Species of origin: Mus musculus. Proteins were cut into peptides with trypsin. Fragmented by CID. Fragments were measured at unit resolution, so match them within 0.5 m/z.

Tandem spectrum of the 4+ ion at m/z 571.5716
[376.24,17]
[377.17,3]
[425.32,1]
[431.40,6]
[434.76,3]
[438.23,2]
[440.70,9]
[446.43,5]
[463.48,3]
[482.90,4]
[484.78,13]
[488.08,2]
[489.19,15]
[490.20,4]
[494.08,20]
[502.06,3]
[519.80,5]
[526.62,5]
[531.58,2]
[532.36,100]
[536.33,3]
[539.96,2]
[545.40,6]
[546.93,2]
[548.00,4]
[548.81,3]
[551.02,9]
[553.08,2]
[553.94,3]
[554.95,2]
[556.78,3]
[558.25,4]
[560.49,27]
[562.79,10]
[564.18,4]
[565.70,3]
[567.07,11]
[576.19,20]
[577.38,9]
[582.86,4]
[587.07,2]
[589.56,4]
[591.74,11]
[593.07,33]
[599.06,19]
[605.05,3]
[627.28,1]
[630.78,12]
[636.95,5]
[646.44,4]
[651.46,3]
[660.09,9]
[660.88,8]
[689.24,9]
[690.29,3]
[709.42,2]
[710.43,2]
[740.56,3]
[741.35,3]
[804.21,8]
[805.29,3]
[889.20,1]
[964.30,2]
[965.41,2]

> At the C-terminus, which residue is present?
Residue: lysine (K).

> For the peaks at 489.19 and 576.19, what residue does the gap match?
Taking the difference yields 87.00, in agreement with serine (S), residue mass 87.03.

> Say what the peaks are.
532.36 = b13+++ | 593.07 = b15-H2O+++ | 576.19 = y3 | 494.08 = b12+++ | 599.06 = b15+++ | 376.24 = y1 | 489.19 = y2 | 567.07 = precursor-H2O++++ | 591.74 = b10++ | 440.70 = b11+++ | 577.38 = y3 13C | 660.09 = b11++ | 689.24 = y4 | 804.21 = y5 | 519.80 = b8++ | 558.25 = y3-H2O | 490.20 = y2 13C | 805.29 = y5 13C | 690.29 = y4 13C | 377.17 = y1 13C | 964.30 = y6 | 965.41 = y6 13C

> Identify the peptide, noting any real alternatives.
[TMT6plex]-RAPSVANIGSHC[Carbamidomethyl]DLSLK[TMT6plex] (prob. 99%)